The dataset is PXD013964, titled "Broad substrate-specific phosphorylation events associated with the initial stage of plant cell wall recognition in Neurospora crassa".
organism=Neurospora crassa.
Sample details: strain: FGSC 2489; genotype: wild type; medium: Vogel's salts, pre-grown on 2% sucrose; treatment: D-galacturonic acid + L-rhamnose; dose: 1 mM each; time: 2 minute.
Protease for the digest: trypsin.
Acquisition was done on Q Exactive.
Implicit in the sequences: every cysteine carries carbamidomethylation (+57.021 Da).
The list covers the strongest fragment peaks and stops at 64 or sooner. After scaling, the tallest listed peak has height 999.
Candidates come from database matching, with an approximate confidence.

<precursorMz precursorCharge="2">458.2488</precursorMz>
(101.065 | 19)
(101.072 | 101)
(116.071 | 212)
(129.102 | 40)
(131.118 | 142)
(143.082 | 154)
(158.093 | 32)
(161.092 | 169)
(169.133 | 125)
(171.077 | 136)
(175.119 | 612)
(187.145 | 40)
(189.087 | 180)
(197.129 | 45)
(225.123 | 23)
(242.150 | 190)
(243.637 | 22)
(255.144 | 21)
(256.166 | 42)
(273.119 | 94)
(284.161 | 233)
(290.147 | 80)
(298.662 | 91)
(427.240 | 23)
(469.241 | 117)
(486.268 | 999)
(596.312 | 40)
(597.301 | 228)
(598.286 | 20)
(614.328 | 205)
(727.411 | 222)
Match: STLQPVDR
Chance of being right: 99%
Lower-ranked matches: none
Modifications: none; Elemental formula: C38H66N12O14; Mass error: +1.0 ppm; Matched intensity: 84%; Bonds covered: 5 of 7; Protein match: Heat shock 70 kDa protein (hsps-1, Q01233); Position in protein: 310-317; Stretches of unproven order: S1-T2, P5-V6
Fragment assignments:
101.072 → imm. Q
158.093 → y1-NH3
161.092 → a2
169.133 → internal PV-CO
171.077 → b2-H2O
175.119 → y1
189.087 → b2
197.129 → internal PV
242.150 → internal LQ
243.637 → y4++
273.119 → y2-NH3
284.161 → b3-H2O
290.147 → y2
298.662 → y5-H2O++
469.241 → y4-NH3
486.268 → y4
596.312 → y5-H2O
597.301 → y5-NH3
614.328 → y5
727.411 → y6